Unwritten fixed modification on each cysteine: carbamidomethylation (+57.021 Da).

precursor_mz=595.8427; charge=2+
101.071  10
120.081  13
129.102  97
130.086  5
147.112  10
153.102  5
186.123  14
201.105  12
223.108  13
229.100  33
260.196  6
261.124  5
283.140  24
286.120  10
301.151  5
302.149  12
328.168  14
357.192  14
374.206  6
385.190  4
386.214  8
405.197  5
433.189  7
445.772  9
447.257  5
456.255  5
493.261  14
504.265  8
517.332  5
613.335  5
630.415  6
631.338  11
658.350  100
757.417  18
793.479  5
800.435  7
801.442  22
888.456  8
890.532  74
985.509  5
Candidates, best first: {"DGKPYISVAIK": "secure"}
Modified residues: none | Molecular formula: C55H91N13O16 | Mass error: +0.1 ppm | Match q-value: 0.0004 | Protein: Uncharacterized protein (AXG93_4324s1140, A0A176VZV9) | Position in protein: 124-134 | Organism: Marchantia polymorpha | Precursor neutral mass: 1189.671 Da
Ions assigned: 147.112 y1; 260.196 y2; 517.332 y5; 630.415 y6; 793.479 y7; 890.532 y8; 445.772 y8^2; 301.151 b3; 129.102 y1-H2O; 130.086 y1-NH3; 283.140 b3-H2O; 374.206 PYI internal

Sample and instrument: Sample from Marchantia polymorpha. Recorded for this sample: run type: fraction series; material: thallus with rhizoids; pooled conditions: Tak-1, Tak-2, Mpfer-1, Mpmri-1; extract: strong cation exchange fractionation; fraction: SCX fraction 6. Proteolysis: trypsin. The mass spectrometer used was Q Exactive Plus, with HCD as the fragmentation method.